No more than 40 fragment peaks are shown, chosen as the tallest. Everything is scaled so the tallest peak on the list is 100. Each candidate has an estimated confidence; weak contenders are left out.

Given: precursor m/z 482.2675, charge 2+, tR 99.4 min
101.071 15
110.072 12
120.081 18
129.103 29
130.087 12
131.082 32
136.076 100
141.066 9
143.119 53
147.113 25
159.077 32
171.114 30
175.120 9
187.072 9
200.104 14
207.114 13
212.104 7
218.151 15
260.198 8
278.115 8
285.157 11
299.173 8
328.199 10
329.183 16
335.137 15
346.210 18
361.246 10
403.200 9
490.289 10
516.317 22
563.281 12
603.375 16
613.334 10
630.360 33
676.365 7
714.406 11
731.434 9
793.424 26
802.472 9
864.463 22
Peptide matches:
  VAYNGLQAK | 99%
PTMs: none | Molecular formula: C43H70N12O13 | Calculated mass: 962.5185 Da | Precursor error: +2.0 ppm | Explained intensity: 67% | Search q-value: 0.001 | Measured neutral mass: 962.520 Da | Stretches of unproven order: G5-L6
Fragment matches: 147.113 y1, 218.151 y2, 346.210 y3, 516.317 y5, 630.360 y6, 793.424 y7, 864.463 y8, 171.114 b2, 129.103 y1-18, 130.087 y1-17, 328.199 y3-18, 329.183 y3-17, 613.334 y6-17, 143.119 a2, 200.104 int. QA, 278.115 int. YN, 285.157 int. NGL, 299.173 int. GLQ, 335.137 int. YNG, 101.071 immonium Q, 136.076 immonium Y
Further peaks fit a co-eluting peptide: ASAQLETIK, charge 2, m/z 480.77; its peaks: 159.077 b2, 260.198 y2, 361.246 y3, 490.289 y4, 603.375 y5, 731.434 y6, 802.472 y7

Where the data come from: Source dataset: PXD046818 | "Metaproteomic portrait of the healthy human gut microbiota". Sample conditions: organism: human gut metagenome; material: feces; clinical group: healthy. Protease for the digest: trypsin. Data were collected with HCD fragmentation on orbitrap.